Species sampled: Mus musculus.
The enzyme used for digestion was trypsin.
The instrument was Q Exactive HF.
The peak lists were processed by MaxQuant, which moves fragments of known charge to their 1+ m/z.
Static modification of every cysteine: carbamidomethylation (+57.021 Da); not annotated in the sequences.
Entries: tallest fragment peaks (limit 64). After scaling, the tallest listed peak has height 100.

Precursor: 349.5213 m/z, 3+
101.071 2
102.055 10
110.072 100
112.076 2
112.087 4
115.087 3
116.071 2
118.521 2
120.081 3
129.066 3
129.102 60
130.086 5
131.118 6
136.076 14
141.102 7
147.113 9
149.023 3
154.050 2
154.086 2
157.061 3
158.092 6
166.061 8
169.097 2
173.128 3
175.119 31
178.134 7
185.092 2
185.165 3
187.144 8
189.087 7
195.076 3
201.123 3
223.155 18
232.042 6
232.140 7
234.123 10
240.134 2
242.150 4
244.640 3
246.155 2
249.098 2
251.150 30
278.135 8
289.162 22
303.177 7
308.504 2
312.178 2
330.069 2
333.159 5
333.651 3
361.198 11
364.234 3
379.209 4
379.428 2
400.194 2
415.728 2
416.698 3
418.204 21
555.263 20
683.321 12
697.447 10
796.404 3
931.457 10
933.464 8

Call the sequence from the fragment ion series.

The 3+ precursor ion, m/z 349.5213, has neutral mass 1045.542 Da.

From the C-terminus, the y series, with water plus one proton (19.018) as its origin:
y1 175.119: +156.101 = R
y2 289.162: +114.043 = N
y3 418.204: +129.042 = E
y4 555.263: +137.059 = H
y5 683.321: +128.058 = Q
y6 796.404: +113.083 = L/I
y7 933.464: +137.060 = H
Remaining mass between the last y ion and MH+: 113.09 = L/I

b series, N-terminal residue first, counted from a proton (1.007):
b2 251.150: +250.143 = perhaps H + L/I (order unknown)
b3 364.234: +113.084 = L/I

Assigned peptide LHLQHENR, theoretical mass 1045.542 Da. The ladders do not distinguish L from I.

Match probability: 99%
Matched peaks:
101.071 imm(Q)
102.055 imm(E)
110.072 imm(H)
112.087 imm(R-NH3)
158.092 y1-NH3
175.119 y1
223.155 a2
242.150 internal LQ
251.150 b2
278.135 y4^2
289.162 y2
333.159 y5-H2O^2
333.651 y5-NH3^2
364.234 b3
379.209 internal HLQ
400.194 y3-H2O
418.204 y3
555.263 y4
683.321 y5
796.404 y6
933.464 y7